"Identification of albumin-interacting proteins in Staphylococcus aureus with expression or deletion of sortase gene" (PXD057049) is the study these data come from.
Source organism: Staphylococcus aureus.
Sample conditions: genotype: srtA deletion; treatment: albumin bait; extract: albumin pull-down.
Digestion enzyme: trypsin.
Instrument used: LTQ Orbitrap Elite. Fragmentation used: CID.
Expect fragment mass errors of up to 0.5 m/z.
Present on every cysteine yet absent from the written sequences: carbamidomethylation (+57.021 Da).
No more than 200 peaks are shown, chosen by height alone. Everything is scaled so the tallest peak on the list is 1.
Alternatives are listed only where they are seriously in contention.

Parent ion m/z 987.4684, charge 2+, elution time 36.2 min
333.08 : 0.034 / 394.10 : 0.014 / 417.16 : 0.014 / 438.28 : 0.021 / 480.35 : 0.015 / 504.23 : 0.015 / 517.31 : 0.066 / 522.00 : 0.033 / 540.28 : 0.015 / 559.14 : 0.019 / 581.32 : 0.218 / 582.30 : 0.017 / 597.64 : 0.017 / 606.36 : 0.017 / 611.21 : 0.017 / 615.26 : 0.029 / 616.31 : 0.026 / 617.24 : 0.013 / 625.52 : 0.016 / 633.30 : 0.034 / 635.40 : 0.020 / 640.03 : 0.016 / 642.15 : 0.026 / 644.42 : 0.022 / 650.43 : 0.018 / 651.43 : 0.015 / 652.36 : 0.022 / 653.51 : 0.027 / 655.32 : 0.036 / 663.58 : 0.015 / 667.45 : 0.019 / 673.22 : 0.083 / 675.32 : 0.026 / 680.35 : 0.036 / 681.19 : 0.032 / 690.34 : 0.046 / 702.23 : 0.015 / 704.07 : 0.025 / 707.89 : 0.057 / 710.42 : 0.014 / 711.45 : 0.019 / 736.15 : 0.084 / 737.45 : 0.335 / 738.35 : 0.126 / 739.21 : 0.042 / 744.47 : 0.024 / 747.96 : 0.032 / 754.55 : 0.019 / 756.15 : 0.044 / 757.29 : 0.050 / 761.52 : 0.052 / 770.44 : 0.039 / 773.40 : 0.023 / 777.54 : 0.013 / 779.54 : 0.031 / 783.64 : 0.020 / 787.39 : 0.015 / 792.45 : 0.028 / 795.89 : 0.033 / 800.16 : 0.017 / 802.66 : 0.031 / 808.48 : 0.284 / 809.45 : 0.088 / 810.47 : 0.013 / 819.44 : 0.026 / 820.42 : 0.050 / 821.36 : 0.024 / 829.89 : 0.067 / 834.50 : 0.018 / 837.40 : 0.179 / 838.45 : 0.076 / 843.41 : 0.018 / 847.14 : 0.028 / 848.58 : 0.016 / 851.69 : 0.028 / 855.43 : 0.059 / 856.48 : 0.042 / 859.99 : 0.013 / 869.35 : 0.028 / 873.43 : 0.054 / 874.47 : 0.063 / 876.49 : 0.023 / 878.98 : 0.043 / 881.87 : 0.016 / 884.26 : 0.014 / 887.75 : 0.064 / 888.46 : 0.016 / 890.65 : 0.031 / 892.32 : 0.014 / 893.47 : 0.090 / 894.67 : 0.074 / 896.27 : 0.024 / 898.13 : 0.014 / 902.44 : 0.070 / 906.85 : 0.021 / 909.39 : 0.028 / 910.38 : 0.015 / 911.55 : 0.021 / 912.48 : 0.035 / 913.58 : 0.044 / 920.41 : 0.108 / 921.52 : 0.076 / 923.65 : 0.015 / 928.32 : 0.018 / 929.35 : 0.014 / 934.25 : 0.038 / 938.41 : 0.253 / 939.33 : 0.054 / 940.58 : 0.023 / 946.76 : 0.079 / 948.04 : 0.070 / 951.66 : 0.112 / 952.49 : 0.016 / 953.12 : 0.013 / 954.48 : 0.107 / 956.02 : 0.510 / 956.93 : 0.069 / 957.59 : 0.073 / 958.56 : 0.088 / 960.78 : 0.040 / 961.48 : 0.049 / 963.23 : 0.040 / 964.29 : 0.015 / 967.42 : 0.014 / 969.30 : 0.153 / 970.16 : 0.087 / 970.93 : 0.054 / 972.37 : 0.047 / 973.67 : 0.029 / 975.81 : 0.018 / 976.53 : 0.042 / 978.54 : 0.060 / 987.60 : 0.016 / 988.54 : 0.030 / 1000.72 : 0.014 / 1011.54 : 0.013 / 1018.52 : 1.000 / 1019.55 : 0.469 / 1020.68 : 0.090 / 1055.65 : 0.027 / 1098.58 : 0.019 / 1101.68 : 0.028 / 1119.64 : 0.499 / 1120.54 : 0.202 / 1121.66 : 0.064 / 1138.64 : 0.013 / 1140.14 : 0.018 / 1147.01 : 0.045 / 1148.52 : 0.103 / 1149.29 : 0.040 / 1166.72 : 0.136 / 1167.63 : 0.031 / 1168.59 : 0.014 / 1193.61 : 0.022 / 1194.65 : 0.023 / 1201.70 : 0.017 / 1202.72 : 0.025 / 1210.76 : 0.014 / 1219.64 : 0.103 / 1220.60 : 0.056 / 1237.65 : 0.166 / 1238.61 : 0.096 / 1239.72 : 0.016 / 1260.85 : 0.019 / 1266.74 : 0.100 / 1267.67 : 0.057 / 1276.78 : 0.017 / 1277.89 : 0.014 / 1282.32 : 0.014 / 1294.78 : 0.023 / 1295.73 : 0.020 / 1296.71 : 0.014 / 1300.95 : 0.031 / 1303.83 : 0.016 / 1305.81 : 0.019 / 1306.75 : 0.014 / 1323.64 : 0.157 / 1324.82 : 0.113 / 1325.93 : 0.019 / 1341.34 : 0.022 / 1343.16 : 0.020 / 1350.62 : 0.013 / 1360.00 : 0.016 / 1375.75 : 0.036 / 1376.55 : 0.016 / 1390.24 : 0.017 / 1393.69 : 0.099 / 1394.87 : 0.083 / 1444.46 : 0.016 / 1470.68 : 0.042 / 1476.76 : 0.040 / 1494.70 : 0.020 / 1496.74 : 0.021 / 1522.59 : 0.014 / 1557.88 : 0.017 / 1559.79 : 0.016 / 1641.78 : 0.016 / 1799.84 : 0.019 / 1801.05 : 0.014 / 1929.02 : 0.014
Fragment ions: y5+ 581.32, y7+ +GV 737.45, y8+ +A 808.48, y10+ +PL 1018.52, y11+ +T 1119.64, y12+ +F 1266.74, y13+ +G 1323.64, y14+ +M(ox) 1470.68, y14++ 736.15, b8+ 855.43, b11+ +TPL 1166.72, b12+ +A 1237.65, b13+ +G 1294.78, b14+ +V 1393.69, b15+ +T 1494.70, y11-H2O+ 1101.68, b6-H2O+ 633.30, b7-H2O+ 690.34, b8-H2O+ 837.40, b9-H2O+ 938.41, b11-H2O+ 1148.52, b12-H2O+ 1219.64, b14-H2O+ 1375.75, b15-H2O+ 1476.76, precursor-H2O++ 978.54, y5+ iso1 582.30, y7+ iso1 738.35, y8+ iso1 809.45, b8-H2O+ iso1 838.45, b8+ iso1 856.48, b9-H2O+ iso1 939.33, y10+ iso1 1019.55, y11+ iso1 1120.54, b11+ iso1 1167.63, b12-H2O+ iso1 1220.60, b12+ iso1 1238.61, y12+ iso1 1267.67, b13+ iso1 1295.73, y13+ iso1 1324.82, b14-H2O+ iso1 1376.55, b14+ iso1 1394.87
Peptide: SIDTSM(ox)GFTPLAGVTM(ox)GTR
Match confidence: 0.99
Calculated mass: 1972.9234 Da | Intensity explained: 51% | Cleavages seen: 10 of 18 | Source protein: Acetate kinase (ackA, Q931P6) | Position in protein: 222-240